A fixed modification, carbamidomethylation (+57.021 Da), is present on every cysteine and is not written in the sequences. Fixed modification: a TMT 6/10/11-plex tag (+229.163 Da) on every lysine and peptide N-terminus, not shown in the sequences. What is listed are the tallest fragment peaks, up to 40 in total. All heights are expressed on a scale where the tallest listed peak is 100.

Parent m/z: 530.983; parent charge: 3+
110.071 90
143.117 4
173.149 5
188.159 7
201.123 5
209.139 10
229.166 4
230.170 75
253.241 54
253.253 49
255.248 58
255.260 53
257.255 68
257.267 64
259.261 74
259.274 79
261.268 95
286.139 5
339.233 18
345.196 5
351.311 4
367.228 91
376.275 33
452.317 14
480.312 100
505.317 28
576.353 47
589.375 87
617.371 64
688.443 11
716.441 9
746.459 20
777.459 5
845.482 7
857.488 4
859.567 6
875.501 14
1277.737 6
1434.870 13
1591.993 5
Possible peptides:
#1 HIHVEGIAEK (0.99)
Chemical formula: C66[13C]8H121N17[15N]2O19; Calculated monoisotopic mass: 1589.9295 Da; Cleavages seen: 8 of 9; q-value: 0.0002; Protein match: Vitellogenin (MGAL_10B083961, A0A8B6F3S5); Protein positions: 2083-2092; Organism: Mytilus galloprovincialis; Residues the ladder does not order: G6-I7
What each peak is:
110.071	immonium H
230.170	intact tag
286.139	int(VEG)
339.233	a1
367.228	b1
376.275	y1
452.317	a2
480.312	b2
505.317	y2
576.353	y3
589.375	a3
617.371	b3
688.443	a4
716.441	b4
746.459	y5
845.482	b5
857.488	y6-H2O
875.501	y6

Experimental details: Biological source: Mytilus galloprovincialis. Experimental condition: material: oocytes; multiplexed conditions: seawater control, DMSO 1.5 M, ethylene glycol 1.5 M, each cryoprotectant with flash freezing or monitored slow freezing; fraction: 5. Protease for the digest: trypsin. Acquired on LTQ Orbitrap Elite.